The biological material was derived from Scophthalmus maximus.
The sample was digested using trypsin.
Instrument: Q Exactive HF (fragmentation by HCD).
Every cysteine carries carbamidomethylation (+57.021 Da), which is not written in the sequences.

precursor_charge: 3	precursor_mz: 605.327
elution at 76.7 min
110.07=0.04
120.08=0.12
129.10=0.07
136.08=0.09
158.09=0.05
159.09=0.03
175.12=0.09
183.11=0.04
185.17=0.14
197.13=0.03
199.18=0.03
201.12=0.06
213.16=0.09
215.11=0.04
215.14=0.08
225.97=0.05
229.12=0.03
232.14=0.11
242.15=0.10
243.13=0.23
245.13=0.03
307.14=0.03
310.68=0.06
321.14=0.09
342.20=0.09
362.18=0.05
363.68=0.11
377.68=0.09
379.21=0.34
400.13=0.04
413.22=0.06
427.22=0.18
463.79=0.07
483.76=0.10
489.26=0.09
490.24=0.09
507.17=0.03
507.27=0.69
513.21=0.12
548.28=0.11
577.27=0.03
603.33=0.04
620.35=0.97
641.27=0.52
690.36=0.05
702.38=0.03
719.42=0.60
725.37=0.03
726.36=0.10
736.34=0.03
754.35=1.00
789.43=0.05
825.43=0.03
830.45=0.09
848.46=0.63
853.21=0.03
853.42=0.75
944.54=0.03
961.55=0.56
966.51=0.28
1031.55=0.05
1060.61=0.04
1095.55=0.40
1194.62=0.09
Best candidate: M[Oxidation]DHLQIVLEVLQFGR
Certainty: very high
Modified residues: oxidation on M1
Chemical formula: C81H132N22O23S
Theoretical neutral mass: 1812.9556 Da
Backbone bonds with an ion: 12 of 14
Neutral mass: 1812.959 Da
Order taken from the database: M1-H3
Fragment matches:
110.07=0.04 [immonium H]
120.08=0.12 [immonium F]
129.10=0.07 [?]
136.08=0.09 [?]
158.09=0.05 [y1-NH3]
159.09=0.03 [?]
175.12=0.09 [y1]
183.11=0.04 [?]
185.17=0.14 [internal IV-CO]
197.13=0.03 [?]
199.18=0.03 [?]
201.12=0.06 [internal EV-CO]
213.16=0.09 [internal IV]
215.11=0.04 [y2-NH3]
215.14=0.08 [internal LE-CO]
225.97=0.05 [?]
229.12=0.03 [internal EV]
232.14=0.11 [y2]
242.15=0.10 [internal LQ]
243.13=0.23 [internal LE]
245.13=0.03 [?]
307.14=0.03 [?]
310.68=0.06 [y5(2+)]
321.14=0.09 [b5(2+)]
342.20=0.09 [internal VLE]
362.18=0.05 [y3-NH3]
363.68=0.11 [?]
377.68=0.09 [b6(2+)]
379.21=0.34 [y3]
400.13=0.04 [b3]
413.22=0.06 [?]
427.22=0.18 [b7(2+)]
463.79=0.07 [?]
483.76=0.10 [b8(2+)]
489.26=0.09 [y4-H2O]
490.24=0.09 [y4-NH3]
507.17=0.03 [?]
507.27=0.69 [y4]
513.21=0.12 [b4]
548.28=0.11 [b9(2+)]
577.27=0.03 [b5-CH4SO]
603.33=0.04 [y5-NH3]
620.35=0.97 [y5]
641.27=0.52 [b5]
690.36=0.05 [b6-CH4SO]
702.38=0.03 [?]
719.42=0.60 [y6]
725.37=0.03 [?]
726.36=0.10 [a6]
736.34=0.03 [b6-H2O]
754.35=1.00 [b6]
789.43=0.05 [b7-CH4SO]
825.43=0.03 [a7]
830.45=0.09 [y7-H2O]
848.46=0.63 [y7]
853.21=0.03 [?]
853.42=0.75 [b7]
944.54=0.03 [?]
961.55=0.56 [y8]
966.51=0.28 [b8]
1031.55=0.05 [b9-CH4SO]
1060.61=0.04 [y9]
1095.55=0.40 [b9]
1194.62=0.09 [b10]